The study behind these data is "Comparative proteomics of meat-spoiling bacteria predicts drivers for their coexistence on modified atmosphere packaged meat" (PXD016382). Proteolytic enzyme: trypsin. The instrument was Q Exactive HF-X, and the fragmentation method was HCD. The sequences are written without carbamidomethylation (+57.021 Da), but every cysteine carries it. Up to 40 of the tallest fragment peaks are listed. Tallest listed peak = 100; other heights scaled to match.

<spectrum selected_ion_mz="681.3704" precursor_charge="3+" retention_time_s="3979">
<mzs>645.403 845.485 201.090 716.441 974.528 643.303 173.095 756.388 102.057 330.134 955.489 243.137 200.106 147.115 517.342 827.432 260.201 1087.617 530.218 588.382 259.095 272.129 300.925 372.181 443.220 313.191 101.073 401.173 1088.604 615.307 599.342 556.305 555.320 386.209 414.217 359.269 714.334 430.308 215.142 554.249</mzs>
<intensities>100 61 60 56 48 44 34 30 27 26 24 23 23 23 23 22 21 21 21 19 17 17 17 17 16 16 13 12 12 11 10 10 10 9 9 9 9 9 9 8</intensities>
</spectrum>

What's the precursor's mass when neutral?
2041.089 Da, which is the difference m/z − 1.00728 multiplied by 3.

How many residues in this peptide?
20 residues.

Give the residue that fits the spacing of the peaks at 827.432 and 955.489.
For a gap of 128.057, the match is glutamine (Q), with residue mass 128.059.

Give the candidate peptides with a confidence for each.
- AEAEEILAQLEEAGASAVIK, probability 99%

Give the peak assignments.
  101.073 imm Q
  102.057 imm E
  147.115 y1+
  173.095 a2+
  200.106 int AQ
  201.090 b2+
  215.142 int EI-CO
  243.137 int EI
  259.095 int EE
  260.201 y2+
  272.129 b3+
  313.191 int LAQ
  330.134 int EAE
  359.269 y3+
  372.181 int EEI
  401.173 b4+
  430.308 y4+
  443.220 int AEEI
  517.342 y5+
  530.218 b5+
  588.382 y6+
  599.342 y12-H2O++
  615.307 a6+
  643.303 b6+
  645.403 y7+
  716.441 y8+
  756.388 b7+
  827.432 b8+
  845.485 y9+
  955.489 b9+
  974.528 y10+
  1087.617 y11+

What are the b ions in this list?
b2, b3, b4, b5, b6, b7, b8 and b9.